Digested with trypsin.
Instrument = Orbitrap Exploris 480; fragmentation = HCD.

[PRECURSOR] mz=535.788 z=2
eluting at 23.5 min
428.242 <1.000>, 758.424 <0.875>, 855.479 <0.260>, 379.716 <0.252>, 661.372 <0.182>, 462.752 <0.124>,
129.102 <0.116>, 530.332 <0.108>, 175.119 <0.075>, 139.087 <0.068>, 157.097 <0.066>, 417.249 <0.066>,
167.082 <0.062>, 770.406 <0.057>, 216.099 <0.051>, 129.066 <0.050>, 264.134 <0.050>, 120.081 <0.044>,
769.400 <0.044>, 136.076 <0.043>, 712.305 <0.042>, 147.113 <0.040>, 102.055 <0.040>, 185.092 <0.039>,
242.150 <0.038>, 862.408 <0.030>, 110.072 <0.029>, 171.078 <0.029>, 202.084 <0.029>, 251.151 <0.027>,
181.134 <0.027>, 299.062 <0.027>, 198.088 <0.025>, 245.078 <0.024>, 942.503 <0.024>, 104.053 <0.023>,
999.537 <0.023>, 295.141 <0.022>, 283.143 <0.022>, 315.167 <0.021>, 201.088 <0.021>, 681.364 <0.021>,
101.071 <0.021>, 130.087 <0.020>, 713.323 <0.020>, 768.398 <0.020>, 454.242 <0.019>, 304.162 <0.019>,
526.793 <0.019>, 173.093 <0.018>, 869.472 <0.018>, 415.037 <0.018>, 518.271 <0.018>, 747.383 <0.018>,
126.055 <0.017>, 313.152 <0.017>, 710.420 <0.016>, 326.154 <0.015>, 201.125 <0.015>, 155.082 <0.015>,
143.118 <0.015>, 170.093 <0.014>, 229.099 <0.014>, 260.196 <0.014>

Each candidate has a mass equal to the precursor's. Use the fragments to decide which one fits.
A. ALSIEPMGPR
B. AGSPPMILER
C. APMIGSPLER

Best fit: B
b and y ions matched in the spectrum: 2 for A, 14 for B and 4 for C.

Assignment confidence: 0.99
Fragment ions:
y1 175.119
y2 304.162
y3 417.249
y4 530.332
y5 661.372
y6 758.424
y6++ 379.716
y7 855.479
y7++ 428.242
y8 942.503
y9 999.537
b2 129.066
b3 216.099
b4 313.152
y8-H2O++ 462.752
b3-H2O 198.088
b4-H2O 295.141
a2 101.071
internal SP-CO 157.097
internal SP-H2O 167.082
internal SP 185.092
internal PM 229.099
internal PPM 326.154
internal PPMILE 681.364
imm. E 102.055
imm. M 104.053